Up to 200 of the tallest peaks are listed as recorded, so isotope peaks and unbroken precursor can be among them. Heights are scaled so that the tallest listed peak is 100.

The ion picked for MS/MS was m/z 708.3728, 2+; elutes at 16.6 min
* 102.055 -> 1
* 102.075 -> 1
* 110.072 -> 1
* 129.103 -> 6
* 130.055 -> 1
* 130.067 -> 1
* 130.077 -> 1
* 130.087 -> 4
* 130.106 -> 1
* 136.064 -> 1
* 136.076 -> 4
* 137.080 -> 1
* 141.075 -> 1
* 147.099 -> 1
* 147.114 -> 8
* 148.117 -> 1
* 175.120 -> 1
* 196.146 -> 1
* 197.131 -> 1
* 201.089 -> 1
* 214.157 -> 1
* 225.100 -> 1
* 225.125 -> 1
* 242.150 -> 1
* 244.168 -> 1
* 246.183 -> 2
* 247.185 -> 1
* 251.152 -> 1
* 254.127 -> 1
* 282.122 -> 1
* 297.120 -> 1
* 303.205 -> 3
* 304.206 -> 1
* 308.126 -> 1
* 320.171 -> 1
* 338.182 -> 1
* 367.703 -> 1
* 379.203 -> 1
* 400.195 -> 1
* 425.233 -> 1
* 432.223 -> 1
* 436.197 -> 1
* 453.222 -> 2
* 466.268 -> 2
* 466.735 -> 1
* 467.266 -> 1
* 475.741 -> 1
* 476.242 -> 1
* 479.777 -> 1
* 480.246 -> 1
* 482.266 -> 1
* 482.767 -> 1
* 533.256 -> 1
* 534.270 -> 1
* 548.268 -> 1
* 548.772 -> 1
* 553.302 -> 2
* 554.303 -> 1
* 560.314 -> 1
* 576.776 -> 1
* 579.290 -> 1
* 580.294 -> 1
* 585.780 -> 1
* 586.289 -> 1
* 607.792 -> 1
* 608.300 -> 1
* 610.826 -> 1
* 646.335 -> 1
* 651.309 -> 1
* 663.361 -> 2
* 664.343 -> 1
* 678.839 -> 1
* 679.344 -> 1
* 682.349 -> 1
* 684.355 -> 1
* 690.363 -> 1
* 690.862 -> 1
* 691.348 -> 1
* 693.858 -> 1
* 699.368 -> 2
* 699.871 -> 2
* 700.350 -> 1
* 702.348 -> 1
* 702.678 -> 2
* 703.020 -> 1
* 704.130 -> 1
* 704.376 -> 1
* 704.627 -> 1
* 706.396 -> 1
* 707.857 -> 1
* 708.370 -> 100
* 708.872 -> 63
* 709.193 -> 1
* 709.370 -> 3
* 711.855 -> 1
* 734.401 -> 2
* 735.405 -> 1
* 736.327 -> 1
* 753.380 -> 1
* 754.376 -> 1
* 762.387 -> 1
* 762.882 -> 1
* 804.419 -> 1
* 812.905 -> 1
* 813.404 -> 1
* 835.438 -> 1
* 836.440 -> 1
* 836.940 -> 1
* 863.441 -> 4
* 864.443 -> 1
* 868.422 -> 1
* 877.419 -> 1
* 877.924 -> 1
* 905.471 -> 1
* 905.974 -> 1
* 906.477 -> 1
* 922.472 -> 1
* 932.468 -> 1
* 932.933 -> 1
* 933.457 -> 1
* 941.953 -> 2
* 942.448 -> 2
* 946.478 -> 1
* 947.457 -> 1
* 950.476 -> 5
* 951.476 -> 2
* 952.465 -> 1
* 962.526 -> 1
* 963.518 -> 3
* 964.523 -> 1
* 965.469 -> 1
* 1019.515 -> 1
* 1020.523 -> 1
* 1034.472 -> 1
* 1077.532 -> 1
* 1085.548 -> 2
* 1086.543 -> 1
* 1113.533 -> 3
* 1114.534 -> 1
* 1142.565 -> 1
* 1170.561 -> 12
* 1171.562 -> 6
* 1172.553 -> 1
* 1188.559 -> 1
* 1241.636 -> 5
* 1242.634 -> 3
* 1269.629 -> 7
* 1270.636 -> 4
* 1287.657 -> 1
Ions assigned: prec++ = 708.37 | prec++ isotope = 708.87 | b11 = 1170.56 | y1 = 147.11 | b12 = 1269.63 | b11 isotope = 1171.56 | y1-H2O = 129.10 | a12 = 1241.64 | b9 = 950.48 | b8 = 863.44 | imm Y = 136.08 | b12 isotope = 1270.64 | y1-NH3 = 130.09 | prec++ 2nd isotope = 709.37 | y3 = 303.21 | y9 = 963.52 | b10 = 1113.53 | a12 isotope = 1242.63 | prec-H2O++ = 699.37 | y5 = 553.30 | a10 = 1085.55 | y2 = 246.18 | b4 = 453.22 | b7 = 734.40 | b6 = 663.36 | prec-H2O++ isotope = 699.87 | b9 isotope = 951.48 | y4 = 466.27 | b8 isotope = 864.44 | b9-H2O = 932.47 | y7 = 753.38 | b10 isotope = 1114.53 | y9 isotope = 964.52 | b9-NH3 = 933.46 | a10 isotope = 1086.54 | y6 = 682.35 | a11 = 1142.57 | b9-H2O++ = 466.74 | b9++ = 475.74 | b8++ = 432.22 | b4-NH3 = 436.20 | y5 isotope = 554.30 | b11++ = 585.78 | b10-H2O++ = 548.27 | imm E = 102.06 | y9++ = 482.27 | internal SYG = 308.13 | b7++ = 367.70 | b11-H2O++ = 576.78 | y3 isotope = 304.21 | y9++ isotope = 482.77 | y7 isotope = 754.38 | b3 = 297.12 | b9++ isotope = 476.24 | b7 isotope = 735.41 | b5-NH3 = 533.26 | y1 isotope = 148.12 | y10++ = 560.31 | internal AE = 201.09 | b6-NH3 = 646.34 | imm Y isotope = 137.08 | y2 isotope = 247.19 | b10-H2O++ isotope = 548.77
Proposed sequence: [Gln->pyro-Glu]-QANRPLAESYGVK - 0.99
Modifications: cyclisation to pyroglutamate on the N-terminus
Mass error: +7.5 ppm
Explained intensity: 87%
Bond coverage: 9 of 12
Observed mass: 1414.731 Da
Order not shown by the fragments: Q1-N3, P5-L6

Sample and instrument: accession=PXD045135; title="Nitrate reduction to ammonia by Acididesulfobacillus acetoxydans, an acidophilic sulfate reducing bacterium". The sample originates from Acididesulfobacillus acetoxydans. Conditions of this sample: strain: DSM 29876; material: cells; medium: anoxic basal medium with glycerol and yeast extract; time: mid-exponential phase; treatment: nitrate as electron acceptor (20 mM nitrate). The enzyme used for digestion was trypsin. Tandem mass spectra were obtained on Orbitrap Exploris 480 by means of HCD fragmentation.